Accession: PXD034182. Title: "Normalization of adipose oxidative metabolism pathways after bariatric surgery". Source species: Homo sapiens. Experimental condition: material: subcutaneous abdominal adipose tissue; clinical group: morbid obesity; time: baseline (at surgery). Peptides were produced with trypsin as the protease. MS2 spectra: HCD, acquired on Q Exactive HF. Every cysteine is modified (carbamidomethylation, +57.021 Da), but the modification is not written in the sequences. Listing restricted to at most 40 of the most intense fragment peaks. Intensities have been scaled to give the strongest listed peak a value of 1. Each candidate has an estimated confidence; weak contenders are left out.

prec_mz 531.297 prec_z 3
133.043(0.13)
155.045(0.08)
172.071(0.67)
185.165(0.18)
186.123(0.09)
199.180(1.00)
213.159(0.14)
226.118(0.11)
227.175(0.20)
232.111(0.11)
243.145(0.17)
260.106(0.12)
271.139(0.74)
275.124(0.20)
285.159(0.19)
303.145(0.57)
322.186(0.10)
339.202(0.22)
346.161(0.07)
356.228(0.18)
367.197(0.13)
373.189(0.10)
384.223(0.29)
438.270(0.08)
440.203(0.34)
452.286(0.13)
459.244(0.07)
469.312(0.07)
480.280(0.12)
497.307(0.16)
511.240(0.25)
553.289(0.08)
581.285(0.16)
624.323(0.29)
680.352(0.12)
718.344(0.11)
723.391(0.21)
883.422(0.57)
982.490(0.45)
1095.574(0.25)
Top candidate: LLGNVLVCVLAHHF 0.99
Modified residues: only the fixed ones
Calculated mass: 1590.8705 Da
Bond coverage: 9 of 13
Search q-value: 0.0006
From protein: Hemoglobin subunit beta (HBB, P68871)
Organism: Homo sapiens
Observed mass: 1590.869 Da
Peptide ends: one end was not made by the enzyme
Interpreted peaks: 133.043 is imm C(cam) | 172.071 is int GN | 185.165 is int VL-CO | 199.180 is a2 | 213.159 is int VL | 227.175 is b2 | 232.111 is int VC-CO | 260.106 is int VC | 271.139 is int GNV | 275.124 is int HH | 303.145 is y2 | 322.186 is int LAH | 346.161 is int AHH | 373.189 is int LVC | 384.223 is int LGNV | 440.203 is y3 | 459.244 is int LAHH | 469.312 is a5 | 480.280 is b5-NH3 | 497.307 is b5 | 511.240 is y4 | 624.323 is y5 | 723.391 is y6 | 883.422 is y7 | 982.490 is y8 | 1095.574 is y9